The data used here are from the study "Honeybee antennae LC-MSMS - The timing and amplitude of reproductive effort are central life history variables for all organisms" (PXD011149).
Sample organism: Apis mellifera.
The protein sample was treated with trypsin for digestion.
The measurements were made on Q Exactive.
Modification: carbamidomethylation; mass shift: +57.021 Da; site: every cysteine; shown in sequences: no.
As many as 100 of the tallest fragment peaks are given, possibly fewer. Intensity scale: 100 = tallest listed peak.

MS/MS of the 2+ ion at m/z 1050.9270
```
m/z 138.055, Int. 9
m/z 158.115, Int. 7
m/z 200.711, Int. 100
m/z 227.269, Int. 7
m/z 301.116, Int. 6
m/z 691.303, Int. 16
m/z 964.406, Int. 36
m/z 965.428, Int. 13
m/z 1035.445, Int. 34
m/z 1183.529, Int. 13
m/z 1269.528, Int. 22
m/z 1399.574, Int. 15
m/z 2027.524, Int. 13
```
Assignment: ADVECQESFACLNNQCR
Match confidence: 0.90
Chemical formula: C82H129N27O32S3
Matched intensity: 37%
Cleavages seen: 4 of 16
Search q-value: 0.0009
Protein match: Uncharacterized protein LOC551170 isoform X1 (LOC551170, A0A7M7KZT6)
Location: 3085-3101
Species: Apis mellifera
Precursor neutral mass: 2099.839 Da
Order taken from the database: A1-E7, S8-F9, C11-L12, N13-R17
Assigned peaks:
* 691.303 = y5
* 964.406 = y7
* 1035.445 = y8
* 1269.528 = y10